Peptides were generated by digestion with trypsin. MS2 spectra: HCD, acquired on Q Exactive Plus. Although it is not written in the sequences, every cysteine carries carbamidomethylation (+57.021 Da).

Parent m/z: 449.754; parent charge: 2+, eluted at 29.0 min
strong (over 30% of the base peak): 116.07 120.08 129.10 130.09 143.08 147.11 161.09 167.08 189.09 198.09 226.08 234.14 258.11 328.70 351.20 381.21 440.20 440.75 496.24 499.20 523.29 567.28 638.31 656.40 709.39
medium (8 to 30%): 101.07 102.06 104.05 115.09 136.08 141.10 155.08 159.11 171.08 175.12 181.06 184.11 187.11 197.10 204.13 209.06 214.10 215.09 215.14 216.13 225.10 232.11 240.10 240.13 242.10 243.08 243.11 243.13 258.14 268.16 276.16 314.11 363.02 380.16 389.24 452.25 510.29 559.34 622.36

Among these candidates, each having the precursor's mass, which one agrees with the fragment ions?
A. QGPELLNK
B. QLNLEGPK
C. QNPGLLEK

C
Ion types: b and y; matched: 1 for A, 1 for B and 7 for C.

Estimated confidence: 99%
Matched peaks: {"101.07": "a1", "102.06": "imm. E", "129.10": "y1-18", "130.09": "y1-17", "147.11": "y1", "225.10": "b2-18", "226.08": "b2-17", "243.11": "b2", "258.14": "y2-18", "268.16": "int PGL", "276.16": "y2", "328.70": "y6(2+)", "380.16": "b4-17", "389.24": "y3", "510.29": "int PGLLE", "559.34": "y5", "656.40": "y6"}
Likely interfering peptide: QMAADFSK (2+), giving y2 234.14, y3 381.21, y4 496.24, y5 567.28, y6 638.31